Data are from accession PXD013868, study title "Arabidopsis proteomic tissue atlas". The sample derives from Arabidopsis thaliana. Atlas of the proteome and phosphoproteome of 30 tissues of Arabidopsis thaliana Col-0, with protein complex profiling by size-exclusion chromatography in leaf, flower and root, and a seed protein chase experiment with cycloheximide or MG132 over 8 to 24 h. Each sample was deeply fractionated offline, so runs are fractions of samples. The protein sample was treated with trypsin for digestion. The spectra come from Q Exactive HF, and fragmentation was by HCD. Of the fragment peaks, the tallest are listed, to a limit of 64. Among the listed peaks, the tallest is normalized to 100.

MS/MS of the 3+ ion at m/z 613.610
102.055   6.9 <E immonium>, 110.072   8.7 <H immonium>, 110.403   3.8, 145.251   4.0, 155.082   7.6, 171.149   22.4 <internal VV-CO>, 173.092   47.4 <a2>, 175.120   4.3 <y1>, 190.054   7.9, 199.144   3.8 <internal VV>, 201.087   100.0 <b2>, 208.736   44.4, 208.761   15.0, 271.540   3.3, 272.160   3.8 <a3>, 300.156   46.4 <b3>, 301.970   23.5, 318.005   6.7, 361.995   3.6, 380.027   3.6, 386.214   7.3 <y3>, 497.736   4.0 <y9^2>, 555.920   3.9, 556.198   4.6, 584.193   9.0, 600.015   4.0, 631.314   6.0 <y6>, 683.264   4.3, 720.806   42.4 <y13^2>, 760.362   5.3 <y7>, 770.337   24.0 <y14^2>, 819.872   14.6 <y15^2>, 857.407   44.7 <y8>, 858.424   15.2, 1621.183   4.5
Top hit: AEVVSEDDHPESGTPNR
Reliability: 99%
Modifications: none | Chemical formula: C74H115N23O32 | Theoretical neutral mass: 1837.8078 Da | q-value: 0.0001 | Residues the ladder does not order: A1-E2, S5-D8, S12-T14, P15-N16